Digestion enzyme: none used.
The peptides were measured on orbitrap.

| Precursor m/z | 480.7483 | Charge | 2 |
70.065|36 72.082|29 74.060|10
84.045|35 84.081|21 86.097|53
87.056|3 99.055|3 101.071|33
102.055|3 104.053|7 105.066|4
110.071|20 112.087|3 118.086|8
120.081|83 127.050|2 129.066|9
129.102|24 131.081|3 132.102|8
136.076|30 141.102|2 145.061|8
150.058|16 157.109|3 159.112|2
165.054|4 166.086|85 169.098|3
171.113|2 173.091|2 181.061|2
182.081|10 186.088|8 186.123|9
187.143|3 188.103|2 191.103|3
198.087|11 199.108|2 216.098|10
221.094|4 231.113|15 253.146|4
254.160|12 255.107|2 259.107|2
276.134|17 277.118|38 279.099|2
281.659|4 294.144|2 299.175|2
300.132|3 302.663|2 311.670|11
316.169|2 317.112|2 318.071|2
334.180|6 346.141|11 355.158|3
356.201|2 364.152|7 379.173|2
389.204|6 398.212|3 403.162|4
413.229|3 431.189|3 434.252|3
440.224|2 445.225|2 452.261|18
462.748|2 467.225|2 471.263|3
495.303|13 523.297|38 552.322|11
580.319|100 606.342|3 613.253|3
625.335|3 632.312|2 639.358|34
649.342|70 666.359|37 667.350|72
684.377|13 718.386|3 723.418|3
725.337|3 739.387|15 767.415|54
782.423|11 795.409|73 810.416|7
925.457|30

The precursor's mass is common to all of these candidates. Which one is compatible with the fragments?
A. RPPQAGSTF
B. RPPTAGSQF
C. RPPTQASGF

B; RPPTAGSQF.

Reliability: 99%
Fragment matches:
b6: 580.319
y1: 166.086
immonium F: 120.081
b8: 795.409
b7: 667.350
b7-18: 649.342
a8: 767.415
b5: 523.297
y2-17: 277.118
immonium P: 70.065
immonium Q-17: 84.045
a7: 639.358
immonium Q: 101.071
b4: 452.261
y2-18: 276.134
a5: 495.303
b2: 254.160
internal-SQ-18: 198.087
a6: 552.322
immonium T: 74.060
internal-SQ: 216.098
internal-AG: 129.066
internal-GS: 145.061
y3-17: 364.152
b8-18^2: 389.204
b7^2: 334.180
b5-18^2: 253.146
b6-18^2: 281.659
immonium R-17: 112.087
b4-18: 434.252
b8^2: 398.212
internal-GS-18: 127.050
y2: 294.144
internal-PT: 199.108
internal-PT-28: 171.113
internal-TA: 173.091
internal-SQ-28: 188.103